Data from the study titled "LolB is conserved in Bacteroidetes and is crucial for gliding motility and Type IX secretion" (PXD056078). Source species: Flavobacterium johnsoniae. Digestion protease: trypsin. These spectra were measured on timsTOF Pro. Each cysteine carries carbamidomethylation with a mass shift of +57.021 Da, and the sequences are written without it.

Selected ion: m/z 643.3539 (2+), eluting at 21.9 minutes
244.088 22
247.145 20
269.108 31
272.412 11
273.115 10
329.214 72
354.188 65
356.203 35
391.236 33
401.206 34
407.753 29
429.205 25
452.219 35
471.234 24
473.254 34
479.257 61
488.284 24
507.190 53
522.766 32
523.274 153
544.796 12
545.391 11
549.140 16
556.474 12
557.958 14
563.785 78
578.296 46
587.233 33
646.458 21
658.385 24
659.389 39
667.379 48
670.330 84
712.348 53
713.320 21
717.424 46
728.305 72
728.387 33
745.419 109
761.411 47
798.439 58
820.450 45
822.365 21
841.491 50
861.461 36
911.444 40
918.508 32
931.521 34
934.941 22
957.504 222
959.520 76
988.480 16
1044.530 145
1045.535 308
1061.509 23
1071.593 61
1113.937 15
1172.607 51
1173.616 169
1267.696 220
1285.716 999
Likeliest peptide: IKSPDSGIIEAR [0.90]
Calculated monoisotopic mass: 1284.7038 Da | Precursor mass error: -8.2 ppm | Share of listed intensity explained: 44% | Backbone bonds with an ion: 6 of 11 | Protein's organism: Flavobacterium johnsoniae | Observed mass: 1284.693 Da
Ion assignments: 329.214 -> b(3) | 479.257 -> y(9) 2+ | 488.284 -> y(4) | 522.766 -> y(10) 2+ | 578.296 -> y(11)-NH3 2+ | 658.385 -> y(6) | 728.387 -> y(7)-NH3 | 745.419 -> y(7) | 798.439 -> b(8) | 957.504 -> y(9) | 1044.530 -> y(10) | 1172.607 -> y(11) | 1285.716 -> precursor